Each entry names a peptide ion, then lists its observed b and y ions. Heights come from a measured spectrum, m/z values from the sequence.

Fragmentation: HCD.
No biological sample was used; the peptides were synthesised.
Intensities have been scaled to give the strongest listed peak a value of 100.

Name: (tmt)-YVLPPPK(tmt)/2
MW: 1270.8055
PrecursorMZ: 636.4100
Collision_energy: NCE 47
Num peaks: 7
376.276 57 y1
393.234 100 b1
473.328 51 y2
492.302 59 b2
570.381 48 y3
605.386 18 b3
667.434 21 y4

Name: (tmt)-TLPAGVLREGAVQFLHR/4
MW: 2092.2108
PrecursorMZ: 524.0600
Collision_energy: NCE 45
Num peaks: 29
156.593 7 y2^2
175.119 74 y1
213.135 3 y3^2
312.178 36 y2
331.218 63 b1
425.262 37 y3
444.302 100 b2
519.337 8 b8^2
541.355 1 b3
572.330 47 y4
583.858 7 b9^2
612.369 40 b10^2
647.888 48 b11^2
663.375 3 y11^2
669.413 25 b5
697.422 12 b12^2
700.389 16 y5
712.910 1 y12^2
741.420 4 y13^2
761.451 7 b13^2
768.482 19 b6
776.939 5 y14^2
799.457 3 y6
870.494 2 y7
881.566 6 b7
927.516 3 y8
1056.558 3 y9
1223.731 1 b10
1294.768 3 b11

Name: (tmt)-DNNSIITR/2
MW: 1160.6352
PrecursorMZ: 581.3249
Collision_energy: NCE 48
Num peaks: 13
175.119 91 y1
276.167 18 y2
345.197 100 b1
389.251 13 y3
459.240 26 b2
502.335 7 y4
573.283 50 b3
589.367 10 y5
660.315 64 b4
703.410 8 y6
773.399 18 b5
817.453 47 y7
886.483 4 b6

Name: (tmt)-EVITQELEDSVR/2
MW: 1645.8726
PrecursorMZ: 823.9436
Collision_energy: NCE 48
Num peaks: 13
175.119 56 y1
274.187 7 y2
359.213 100 b1
361.219 52 y3
458.281 53 b2
476.246 9 y4
571.365 27 b3
605.289 1 y5
672.413 11 b4
718.373 4 y6
800.472 7 b5
847.416 1 y7
929.514 6 b6

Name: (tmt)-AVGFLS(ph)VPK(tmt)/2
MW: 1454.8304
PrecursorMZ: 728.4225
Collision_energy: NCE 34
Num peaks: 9
301.207 40 b1
376.276 32 y1
400.276 32 b2
457.297 17 b3
473.328 100 y2
572.397 14 y3
604.366 28 b4
717.450 16 b5
983.516 4 b7

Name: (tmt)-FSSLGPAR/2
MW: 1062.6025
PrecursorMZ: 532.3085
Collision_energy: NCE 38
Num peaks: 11
175.119 87 y1
343.209 6 y3
377.239 20 b1
400.230 13 y4
464.271 15 b2
551.303 37 b3
600.346 8 y6
664.387 31 b4
687.378 33 y7
721.408 100 b5
889.498 19 b7

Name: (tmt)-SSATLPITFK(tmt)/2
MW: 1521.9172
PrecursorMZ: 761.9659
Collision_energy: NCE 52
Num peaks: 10
317.202 52 b1
376.276 23 y1
404.234 82 b2
475.271 100 b3
523.344 15 y2
576.319 69 b4
624.392 12 y3
689.403 13 b5
737.476 2 y4
834.529 4 y5